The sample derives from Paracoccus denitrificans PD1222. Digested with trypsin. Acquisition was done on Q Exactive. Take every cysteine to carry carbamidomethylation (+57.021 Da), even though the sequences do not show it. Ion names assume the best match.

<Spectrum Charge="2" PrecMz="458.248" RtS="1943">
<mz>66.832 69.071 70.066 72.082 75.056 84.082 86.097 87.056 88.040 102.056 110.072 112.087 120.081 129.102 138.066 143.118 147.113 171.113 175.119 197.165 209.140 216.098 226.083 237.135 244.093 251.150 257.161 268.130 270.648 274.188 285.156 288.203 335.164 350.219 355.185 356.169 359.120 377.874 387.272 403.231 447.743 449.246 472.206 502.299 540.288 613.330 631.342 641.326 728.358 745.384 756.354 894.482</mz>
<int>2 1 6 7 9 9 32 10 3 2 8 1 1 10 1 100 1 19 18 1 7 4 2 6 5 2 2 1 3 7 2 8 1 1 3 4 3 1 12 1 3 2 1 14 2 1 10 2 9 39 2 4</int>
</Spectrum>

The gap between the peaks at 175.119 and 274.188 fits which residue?
A difference of 99.069 is observed; it matches valine (V), residue mass 99.068.

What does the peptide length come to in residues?
Number of residues: 8.

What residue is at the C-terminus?
Arginine, R.

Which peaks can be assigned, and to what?
175.119: y_1
274.188: y_2
387.272: y_3
502.299: y_4
631.342: y_5
745.384: y_6
171.113: b_2
285.156: b_3
613.330: y_5-H2O
728.358: y_6-NH3
268.130: b_3-NH3
143.118: a_2
257.161: a_3
449.246: precursor-H2O²⁺
216.098: internal NE-CO
226.083: internal NE-H2O
244.093: internal NE
359.120: internal NED
472.206: internal INED
72.082: immonium V
86.097: immonium L/I
87.056: immonium N
88.040: immonium D
102.056: immonium E
112.087: immonium R-NH3

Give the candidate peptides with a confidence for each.
GINEDIVR (99%)

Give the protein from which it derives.
Iron-regulated ABC transporter membrane component SufB (Pden_3964, A1B936), residues 45 to 52.

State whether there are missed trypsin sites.
There are none.

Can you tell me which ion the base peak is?
You are looking at a_2 at m/z 143.118, which corresponds to the first 2 residues (GI), charge 1+, minus CO.

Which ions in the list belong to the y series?
y1, y2, y3, y4, y5 and y6.